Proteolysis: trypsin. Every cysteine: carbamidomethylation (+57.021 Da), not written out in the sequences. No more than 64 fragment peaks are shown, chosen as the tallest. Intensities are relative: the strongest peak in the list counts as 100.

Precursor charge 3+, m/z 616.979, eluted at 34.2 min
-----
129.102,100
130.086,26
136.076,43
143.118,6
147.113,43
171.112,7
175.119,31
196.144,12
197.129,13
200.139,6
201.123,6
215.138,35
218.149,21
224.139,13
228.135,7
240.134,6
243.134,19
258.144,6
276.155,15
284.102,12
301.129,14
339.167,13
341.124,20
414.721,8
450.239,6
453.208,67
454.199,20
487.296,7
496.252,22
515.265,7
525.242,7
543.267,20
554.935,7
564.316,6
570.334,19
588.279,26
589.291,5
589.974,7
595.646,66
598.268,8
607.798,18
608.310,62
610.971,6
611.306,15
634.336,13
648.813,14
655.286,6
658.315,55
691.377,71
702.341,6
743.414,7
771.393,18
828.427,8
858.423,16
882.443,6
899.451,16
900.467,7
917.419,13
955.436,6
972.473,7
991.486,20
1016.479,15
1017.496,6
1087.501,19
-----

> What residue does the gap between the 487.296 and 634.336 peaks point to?
The gap comes to 147.040. The residue that fits is methionine (M) with oxidation, residue mass 147.035.

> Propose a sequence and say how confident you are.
{"RTEGVDLSNDKM[Oxidation]ALQR": "99%"}

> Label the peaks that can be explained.
ion	m/z
y1	175.12
y4	487.30
y5	634.34
y8	991.49
y8^2	496.25
b6	658.32
b7	771.39
b8	858.42
b9	972.47
b10	1087.50
b11^2	608.31
y5-CH4SO	570.33
b9-NH3	955.44
prec-CH4SO^3	595.65
prec-H2O^3	610.97
prec-NH3^3	611.31

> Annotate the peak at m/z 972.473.
m/z 972.473 corresponds to b9, i.e. the first 9 residues (RTEGVDLSN), charge 1+.